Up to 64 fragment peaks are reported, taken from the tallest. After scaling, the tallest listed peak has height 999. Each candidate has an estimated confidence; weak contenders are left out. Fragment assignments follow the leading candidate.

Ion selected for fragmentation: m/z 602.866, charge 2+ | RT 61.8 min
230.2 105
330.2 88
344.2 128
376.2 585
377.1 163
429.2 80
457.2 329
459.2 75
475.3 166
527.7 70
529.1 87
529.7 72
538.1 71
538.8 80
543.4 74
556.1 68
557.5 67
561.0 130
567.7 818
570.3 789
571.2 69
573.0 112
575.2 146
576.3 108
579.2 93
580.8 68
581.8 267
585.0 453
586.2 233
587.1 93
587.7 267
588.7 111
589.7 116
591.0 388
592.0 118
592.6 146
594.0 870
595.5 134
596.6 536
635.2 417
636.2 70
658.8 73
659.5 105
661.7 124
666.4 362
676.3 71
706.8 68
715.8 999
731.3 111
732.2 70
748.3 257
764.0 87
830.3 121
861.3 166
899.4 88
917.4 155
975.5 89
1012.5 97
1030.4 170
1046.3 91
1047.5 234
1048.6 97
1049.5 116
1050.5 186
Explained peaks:
429.2 a2
457.2 b2
538.1 y4
570.3 b3
571.2 b3 13C
594.0 precursor-H2O^2
635.2 y5
636.2 y5 13C
731.3 y6-NH3
748.3 y6
830.3 b5
861.3 y7
899.4 b6-H2O
917.4 b6
1012.5 b7-H2O
1030.4 b7
Best candidate: (tmt)-NLLPYSLR
Confidence in the match: 99%
Theoretical neutral mass: 1203.7178 Da | Organism: Mus musculus | Stretches of unproven order: none

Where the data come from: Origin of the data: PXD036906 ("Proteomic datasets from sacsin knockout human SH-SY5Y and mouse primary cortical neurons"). The sample under study is from Mus musculus. Proteolytic enzyme: trypsin. Peptide fragmentation: CID. Fragment tolerance: 0.5 m/z.